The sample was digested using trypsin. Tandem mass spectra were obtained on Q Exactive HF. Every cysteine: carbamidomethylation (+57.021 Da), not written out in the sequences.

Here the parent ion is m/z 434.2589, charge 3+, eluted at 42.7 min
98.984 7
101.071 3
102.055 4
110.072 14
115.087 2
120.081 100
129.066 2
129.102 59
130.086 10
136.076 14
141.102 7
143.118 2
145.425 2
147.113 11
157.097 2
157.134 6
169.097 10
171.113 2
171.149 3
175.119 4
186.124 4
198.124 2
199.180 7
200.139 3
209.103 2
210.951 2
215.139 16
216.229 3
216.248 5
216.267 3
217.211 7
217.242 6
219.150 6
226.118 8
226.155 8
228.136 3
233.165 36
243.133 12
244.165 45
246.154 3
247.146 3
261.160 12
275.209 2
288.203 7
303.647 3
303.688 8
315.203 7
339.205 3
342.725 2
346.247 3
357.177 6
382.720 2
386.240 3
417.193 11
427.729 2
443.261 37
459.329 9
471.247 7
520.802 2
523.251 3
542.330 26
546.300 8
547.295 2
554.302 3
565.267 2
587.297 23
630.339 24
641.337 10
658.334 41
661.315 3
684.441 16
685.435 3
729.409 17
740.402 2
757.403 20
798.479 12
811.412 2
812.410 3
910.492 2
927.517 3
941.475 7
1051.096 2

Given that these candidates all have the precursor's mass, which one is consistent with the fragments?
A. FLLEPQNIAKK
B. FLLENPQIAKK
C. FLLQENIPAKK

Answer: B
Totals of matched b and y ions: 8 for A, 10 for B and 6 for C.

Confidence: 99%
Identified fragments: 101.071: immonium Q, 102.055: immonium E, 120.081: immonium F, 129.102: y1-H2O, 130.086: y1-NH3, 147.113: y1, 233.165: a2, 261.160: b2, 275.209: y2, 339.205: PQI internal, 342.725: y6++, 346.247: y3, 357.177: LEN internal, 459.329: y4, 520.802: y9++, 684.441: y6, 798.479: y7, 910.492: y8-NH3, 927.517: y8
Probable second peptide in the scan: LFVSNVSHELR (3+), giving 175.119: y1, 288.203: y2, 554.302: y4, 641.337: y5, 740.402: y6, 941.475: y8